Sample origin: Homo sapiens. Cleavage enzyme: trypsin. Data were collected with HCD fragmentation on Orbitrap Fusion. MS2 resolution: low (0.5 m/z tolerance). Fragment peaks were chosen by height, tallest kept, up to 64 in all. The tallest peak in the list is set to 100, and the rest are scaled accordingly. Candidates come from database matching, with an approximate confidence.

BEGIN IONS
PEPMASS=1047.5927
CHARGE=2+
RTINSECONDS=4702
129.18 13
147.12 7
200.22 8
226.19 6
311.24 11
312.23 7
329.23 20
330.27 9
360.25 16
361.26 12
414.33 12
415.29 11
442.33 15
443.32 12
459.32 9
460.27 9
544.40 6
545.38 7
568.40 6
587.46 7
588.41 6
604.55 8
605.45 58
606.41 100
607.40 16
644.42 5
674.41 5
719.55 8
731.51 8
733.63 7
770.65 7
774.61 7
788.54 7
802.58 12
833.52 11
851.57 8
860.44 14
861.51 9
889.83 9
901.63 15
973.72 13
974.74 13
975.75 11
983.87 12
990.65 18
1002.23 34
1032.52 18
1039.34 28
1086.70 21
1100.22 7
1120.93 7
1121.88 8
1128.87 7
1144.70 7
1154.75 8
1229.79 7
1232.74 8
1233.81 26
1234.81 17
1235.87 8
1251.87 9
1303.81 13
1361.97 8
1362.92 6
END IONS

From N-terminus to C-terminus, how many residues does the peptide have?
18 residues long.

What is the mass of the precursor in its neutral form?
2093.171 Da, where the mass equals 2 times (m/z − 1.00728).

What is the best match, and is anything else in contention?
NRIAIYELLFKEGVMVAK [confident, 99%]

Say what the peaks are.
| m/z | ion |
|---|---|
| 147.12 | y1 |
| 604.55 | y6 |
| 733.63 | y7 |
| 861.51 | y8 |
| 1121.88 | y10 |
| 1234.81 | y11 |
| 568.40 | b5 |
| 731.51 | b6 |
| 860.44 | b7 |
| 973.72 | b8 |
| 1086.70 | b9 |
| 1233.81 | b10 |
| 1361.97 | b11 |
| 774.61 | b13(2+) |
| 974.74 | b17(2+) |
| 129.18 | y1-18 |
| 200.22 | y2-18 |
| 587.46 | y6-17 |
| 990.65 | y9-18 or y17(2+) |
| 1235.87 | y11 M+1 |
| 1362.92 | b11 M+1 |